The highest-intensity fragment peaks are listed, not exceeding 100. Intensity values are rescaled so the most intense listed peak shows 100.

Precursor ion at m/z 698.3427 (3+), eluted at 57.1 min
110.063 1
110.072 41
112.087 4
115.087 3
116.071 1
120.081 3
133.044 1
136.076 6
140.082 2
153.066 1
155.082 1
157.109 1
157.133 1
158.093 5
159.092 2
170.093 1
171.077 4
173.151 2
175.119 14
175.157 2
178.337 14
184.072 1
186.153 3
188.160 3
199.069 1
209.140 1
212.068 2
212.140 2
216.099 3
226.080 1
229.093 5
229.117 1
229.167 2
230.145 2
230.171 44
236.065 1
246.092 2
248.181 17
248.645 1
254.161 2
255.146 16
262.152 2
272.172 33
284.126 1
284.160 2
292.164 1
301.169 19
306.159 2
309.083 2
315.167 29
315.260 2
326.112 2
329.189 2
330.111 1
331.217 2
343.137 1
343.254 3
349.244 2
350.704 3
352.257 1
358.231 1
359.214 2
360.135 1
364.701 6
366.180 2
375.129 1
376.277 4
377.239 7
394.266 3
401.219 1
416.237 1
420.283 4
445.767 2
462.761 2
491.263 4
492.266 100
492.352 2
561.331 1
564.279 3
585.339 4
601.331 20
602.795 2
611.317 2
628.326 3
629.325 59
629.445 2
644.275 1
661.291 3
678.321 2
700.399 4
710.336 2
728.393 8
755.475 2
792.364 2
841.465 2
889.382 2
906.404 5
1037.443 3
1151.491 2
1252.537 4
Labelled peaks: 492.266 b2 | 629.325 b3 | 230.171 tag ion | 110.072 Imm-H | 272.172 y2 | 315.167 b3 2+ | 601.331 a3 | 255.146 y2-NH3 | 175.119 y1 | 728.393 b4 | 377.239 b1 | 136.076 Imm-Y | 364.701 b4 2+ | 158.093 y1-NH3 | 229.093 int. NN | 906.404 y7 | 1252.537 y10 | 112.087 Imm-R-NH3 | 700.399 a4 | 216.099 int. TN | 564.279 y4 | 1037.443 y8 | 661.291 y5-NH3 | 120.081 Imm-F | 246.092 int. NM | 792.364 y6 | 349.244 a1 | 889.382 y7-NH3 | 462.761 b6-H2O 2+ | 678.321 y5 | 611.317 b3-H2O | 1151.491 y9 | 254.161 y2-H2O | 306.159 b3-H2O 2+ | 157.109 y1-H2O | 343.137 int. NNN | 360.135 int. NMN | 401.219 y3
Leading candidate: [+229.1629]-FDHVITNMNNNYEPR (0.99)
Elemental formula: C88[13C]4H138N25[15N]O28S
Theoretical neutral mass: 2091.9999 Da
Cleavages seen: 14 of 14
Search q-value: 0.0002
Protein match: Complement C1q subcomponent subunit B (C1QB, P02746)
Organism: Homo sapiens
Observed mass: 2092.006 Da
Residues whose order the peaks leave open: none

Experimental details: The sample was prepared from Homo sapiens. Experimental condition: material: lower extremity artery. Peptides were produced with trypsin as the protease. The spectra come from TripleTOF 5600, and fragmentation was by HCD.